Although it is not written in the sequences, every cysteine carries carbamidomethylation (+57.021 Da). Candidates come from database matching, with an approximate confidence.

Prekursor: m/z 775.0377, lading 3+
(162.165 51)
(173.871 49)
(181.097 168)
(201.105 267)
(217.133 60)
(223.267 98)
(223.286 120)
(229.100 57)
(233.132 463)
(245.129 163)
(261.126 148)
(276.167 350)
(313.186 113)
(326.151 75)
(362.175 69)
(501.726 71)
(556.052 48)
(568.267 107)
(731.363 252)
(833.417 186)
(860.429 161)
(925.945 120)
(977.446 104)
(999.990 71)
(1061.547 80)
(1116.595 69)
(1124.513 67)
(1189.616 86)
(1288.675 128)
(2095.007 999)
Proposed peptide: MPPFMGGGDMIKEVHKYETR
Probability correct: 90%
Mass error: -2.0 ppm
Explained intensity: 56%
Cleavages seen: 9 of 19
Source protein: cysteine desulfurase (sufS, A0A060HFV0)
Location: 252-271
Organism: Nitrososphaera viennensis
Neutral mass: 2322.091 Da
Annotated peaks: 276.167 [y(2)], 568.267 [y(4)], 833.417 [y(6)], 1061.547 [y(8)], 1189.616 [y(9)], 860.429 [y(15)^2], 925.945 [y(16)^2], 2095.007 [y(18)], 229.100 [b(2)], 326.151 [b(3)], 201.105 [a(2)], 217.133 [internal PF-28], 245.129 [internal PF]

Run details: The sample analysed here came from Nitrososphaera viennensis EN76. Sample conditions: strain: EN76; material: cells; treatment: copper limitation (TETA chelator); time: 13 days; extract: TRIzol protein extract. The peptides result from digestion with trypsin. The peptides were measured on Q Exactive Plus. Peaks come from MaxQuant's processed lists, in which most multiply charged fragments are given as 1+.